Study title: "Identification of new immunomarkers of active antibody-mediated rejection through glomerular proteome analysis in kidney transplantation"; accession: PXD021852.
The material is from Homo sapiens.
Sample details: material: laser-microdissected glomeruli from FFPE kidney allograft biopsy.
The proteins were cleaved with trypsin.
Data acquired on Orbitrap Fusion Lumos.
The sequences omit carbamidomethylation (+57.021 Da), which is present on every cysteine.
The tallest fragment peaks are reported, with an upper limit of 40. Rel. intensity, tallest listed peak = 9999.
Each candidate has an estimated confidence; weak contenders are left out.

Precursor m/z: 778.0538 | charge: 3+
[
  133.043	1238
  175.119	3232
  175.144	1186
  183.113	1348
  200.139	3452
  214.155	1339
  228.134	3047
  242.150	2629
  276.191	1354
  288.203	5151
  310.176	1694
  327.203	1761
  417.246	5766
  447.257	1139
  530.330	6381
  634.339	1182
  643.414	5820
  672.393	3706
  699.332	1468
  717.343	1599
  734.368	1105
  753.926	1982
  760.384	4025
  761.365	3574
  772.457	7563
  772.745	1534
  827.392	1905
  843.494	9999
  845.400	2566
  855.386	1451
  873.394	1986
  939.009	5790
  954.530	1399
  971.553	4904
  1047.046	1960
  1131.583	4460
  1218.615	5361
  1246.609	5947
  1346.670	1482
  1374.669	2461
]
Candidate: QVVSSSEQLQS(+27.99)CQAEIIELR
ID confidence: favoured
Measured neutral mass: 2331.140 Da
What each peak is: 133.043 imm. C(cam), 175.119 y1, 200.139 a2, 214.155 int(QL-CO), 228.134 b2, 242.150 int(QL), 288.203 y2, 310.176 b3-NH3, 327.203 b3, 417.246 y3, 530.330 y4, 643.414 y5, 699.332 b7-H2O, 717.343 b7, 772.457 y6, 827.392 b8-H2O, 843.494 y7, 845.400 b8, 954.530 y8-NH3, 971.553 y8, 1131.583 y9, 1246.609 y10, 1374.669 y11